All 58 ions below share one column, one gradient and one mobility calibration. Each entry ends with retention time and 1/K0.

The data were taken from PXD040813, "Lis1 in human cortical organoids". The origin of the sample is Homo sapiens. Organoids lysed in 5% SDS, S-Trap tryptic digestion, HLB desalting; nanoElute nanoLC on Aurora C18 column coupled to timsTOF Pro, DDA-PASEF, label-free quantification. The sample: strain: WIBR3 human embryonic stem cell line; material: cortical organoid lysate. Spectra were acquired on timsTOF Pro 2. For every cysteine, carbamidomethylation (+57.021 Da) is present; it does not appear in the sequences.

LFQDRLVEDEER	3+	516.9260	36.2	0.777
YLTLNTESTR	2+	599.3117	28.6	0.883
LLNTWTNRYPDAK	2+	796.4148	35.8	1.019
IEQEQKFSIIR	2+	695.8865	31.8	0.955
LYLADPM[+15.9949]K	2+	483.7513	27.6	0.794
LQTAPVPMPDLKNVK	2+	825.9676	48.9	1.052
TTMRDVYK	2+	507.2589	9.9	0.794
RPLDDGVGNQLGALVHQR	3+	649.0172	47.2	0.913
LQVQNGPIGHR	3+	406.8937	15.1	0.672
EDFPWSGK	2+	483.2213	40.9	0.752
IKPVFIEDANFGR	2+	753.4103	50.4	1.002
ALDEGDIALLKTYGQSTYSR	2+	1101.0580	57.4	1.307
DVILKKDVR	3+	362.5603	11.9	0.681
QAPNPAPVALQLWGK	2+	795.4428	62.6	1.025
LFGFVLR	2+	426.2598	63.2	0.761
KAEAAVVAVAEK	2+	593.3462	15.7	0.877
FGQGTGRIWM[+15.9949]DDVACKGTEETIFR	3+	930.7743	67.2	0.983
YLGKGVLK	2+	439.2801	15.1	0.797
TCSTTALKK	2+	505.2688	3.4	0.802
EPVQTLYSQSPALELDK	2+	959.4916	56.3	1.105
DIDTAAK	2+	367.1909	4.5	0.692
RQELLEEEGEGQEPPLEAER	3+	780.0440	41.5	0.894
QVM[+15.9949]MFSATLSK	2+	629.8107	42.6	0.907
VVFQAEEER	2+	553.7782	21.9	0.863
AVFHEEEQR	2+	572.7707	7.9	0.854
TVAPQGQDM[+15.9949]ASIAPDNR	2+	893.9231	23.7	1.051
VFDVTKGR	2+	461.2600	13.2	0.793
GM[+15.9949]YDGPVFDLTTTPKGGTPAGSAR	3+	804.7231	49.6	0.917
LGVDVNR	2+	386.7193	17.7	0.705
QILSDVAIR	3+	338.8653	16.3	0.645
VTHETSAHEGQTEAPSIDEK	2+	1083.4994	12.7	1.166
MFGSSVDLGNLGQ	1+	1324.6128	64.7	1.529
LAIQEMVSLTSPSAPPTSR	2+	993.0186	63.4	1.120
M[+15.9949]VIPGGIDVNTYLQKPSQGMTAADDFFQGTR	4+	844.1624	74.1	1.001
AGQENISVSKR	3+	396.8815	6.9	0.684
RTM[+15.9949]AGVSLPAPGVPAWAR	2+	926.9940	70.0	1.087
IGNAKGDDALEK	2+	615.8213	8.6	0.877
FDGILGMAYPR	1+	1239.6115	61.8	1.522
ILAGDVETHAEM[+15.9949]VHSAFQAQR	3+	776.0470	43.4	0.981
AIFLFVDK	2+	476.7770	60.3	0.783
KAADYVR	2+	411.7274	2.9	0.746
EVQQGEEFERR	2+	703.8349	11.2	0.917
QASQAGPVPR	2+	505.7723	8.2	0.797
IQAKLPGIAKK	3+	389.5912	18.9	0.685
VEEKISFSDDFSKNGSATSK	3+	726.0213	33.1	0.891
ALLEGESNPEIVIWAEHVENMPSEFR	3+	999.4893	85.8	1.001
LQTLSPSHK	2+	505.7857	7.9	0.821
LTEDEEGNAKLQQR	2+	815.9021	12.9	1.051
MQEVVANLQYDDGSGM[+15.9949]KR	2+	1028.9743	35.0	1.166
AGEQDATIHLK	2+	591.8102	15.5	0.889
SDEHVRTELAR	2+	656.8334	8.7	0.907
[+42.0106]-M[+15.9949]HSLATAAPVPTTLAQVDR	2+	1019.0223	56.2	1.161
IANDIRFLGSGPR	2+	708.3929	40.2	0.993
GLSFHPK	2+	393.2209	11.2	0.721
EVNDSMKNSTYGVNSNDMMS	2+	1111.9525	41.1	1.119
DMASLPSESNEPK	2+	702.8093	31.0	0.928
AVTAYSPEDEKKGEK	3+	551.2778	8.1	0.795
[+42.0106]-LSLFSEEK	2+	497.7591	39.1	0.807